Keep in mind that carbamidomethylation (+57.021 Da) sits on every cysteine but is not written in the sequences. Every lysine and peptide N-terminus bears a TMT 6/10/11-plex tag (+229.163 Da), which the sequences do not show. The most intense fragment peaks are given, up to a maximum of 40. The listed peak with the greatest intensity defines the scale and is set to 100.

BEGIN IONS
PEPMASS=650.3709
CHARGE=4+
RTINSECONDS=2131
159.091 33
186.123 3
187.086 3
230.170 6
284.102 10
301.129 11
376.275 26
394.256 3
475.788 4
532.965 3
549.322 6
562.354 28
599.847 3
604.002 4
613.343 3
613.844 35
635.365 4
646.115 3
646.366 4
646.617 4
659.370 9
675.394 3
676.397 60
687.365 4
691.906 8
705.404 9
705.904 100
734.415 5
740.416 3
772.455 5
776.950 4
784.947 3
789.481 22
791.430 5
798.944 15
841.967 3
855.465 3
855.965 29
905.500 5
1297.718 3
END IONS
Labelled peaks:
376.28: y1
562.35: y2
676.40: y3
789.48: y4
394.26: b3^2
475.79: b4^2
549.32: b5^2
613.84: b6^2
1297.72: b7
705.90: b8^2
798.94: b9^2
855.97: b10^2
905.50: b11^2
659.37: y3-NH3
772.46: y4-NH3
646.12: parent-NH3^4
301.13: int(WN)
159.09: imm. W
230.17: tag ion
646.37: parent-NH3^4 isotope
646.62: parent-NH3^4 2nd isotope
Likeliest peptide: KAEYFEAIWNVINWK, probability 99%
Modifications: only the fixed ones
Elemental formula: C117[13C]12H191N24[15N]3O29
Theoretical neutral mass: 2597.4615 Da
Share of listed intensity explained: 83%
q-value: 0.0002
Protein match: Superoxide dismutase (CTHT_0019550, G0S339)
Protein positions: 204-218
Organism: Chaetomium thermophilum
Observed mass: 2597.454 Da
Residues the ladder does not order: K1-E3

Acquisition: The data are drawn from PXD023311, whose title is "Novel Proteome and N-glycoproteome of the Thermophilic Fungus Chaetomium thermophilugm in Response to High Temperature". In terms of species, the sample is from Thermochaetoides thermophila. Recorded for this sample: strain: CGMCC 3.17990; material: mycelium; medium: CCM medium; time: 3 days growth; temperature: 30, 50 and 55 °C mixed in one TMT set; fraction: 14. Enzyme: trypsin. Setup: Q Exactive Plus, HCD.